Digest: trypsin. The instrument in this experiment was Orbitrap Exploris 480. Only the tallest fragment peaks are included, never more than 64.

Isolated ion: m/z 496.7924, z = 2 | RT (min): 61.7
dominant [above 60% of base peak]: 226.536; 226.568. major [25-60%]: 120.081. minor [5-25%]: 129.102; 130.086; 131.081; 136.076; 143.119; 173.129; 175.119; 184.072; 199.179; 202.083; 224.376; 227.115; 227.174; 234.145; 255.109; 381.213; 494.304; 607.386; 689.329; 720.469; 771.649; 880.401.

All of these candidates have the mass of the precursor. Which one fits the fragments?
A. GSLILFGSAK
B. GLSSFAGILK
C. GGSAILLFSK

C
b and y ions matched to peaks: 0 for A, 0 for B and 6 for C.

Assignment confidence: 0.99
Ions assigned: 120.081 = imm F, 607.386 = y5+, 129.102 = y1-H2O+, 234.145 = y2+, 255.109 = b4-H2O+, 381.213 = y3+, 184.072 = b3-H2O+, 494.304 = y4+, 720.469 = y6+, 202.083 = b3+, 130.086 = y1-NH3+